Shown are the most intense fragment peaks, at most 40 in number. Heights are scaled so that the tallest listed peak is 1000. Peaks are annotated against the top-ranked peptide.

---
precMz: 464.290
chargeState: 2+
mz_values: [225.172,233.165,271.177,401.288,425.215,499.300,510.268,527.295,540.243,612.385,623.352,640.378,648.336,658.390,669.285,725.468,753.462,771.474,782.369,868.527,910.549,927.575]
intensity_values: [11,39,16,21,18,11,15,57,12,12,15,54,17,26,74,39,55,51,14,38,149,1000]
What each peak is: 401.288 is y3, 658.390 is y5, 771.474 is y6, 527.295 is b4, 640.378 is b5, 753.462 is b6, 271.177 is y2-NH3, 510.268 is b4-NH3, 623.352 is b5-NH3, 499.300 is a4, 612.385 is a5, 725.468 is a6, 927.575 is precursor
Proposed peptides:
1) RLQEILR [99%]
Modifications: none
Share of listed intensity explained: 79%
Backbone bonds with an ion: 5 of 6
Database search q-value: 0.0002
Source protein: DNA-directed RNA polymerase I subunit RPA190 (RPA190, P10964)
Position in protein: 878-884
Observed mass: 926.565 Da
Residues the ladder does not order: Q3-E4

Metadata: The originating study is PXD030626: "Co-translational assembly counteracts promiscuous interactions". Organism: Saccharomyces cerevisiae. The sample: material: affinity pull-down eluate. Digestion protease: trypsin. Data were collected on Orbitrap Fusion Lumos. Charge deconvolution was applied to those fragments whose charge was readable.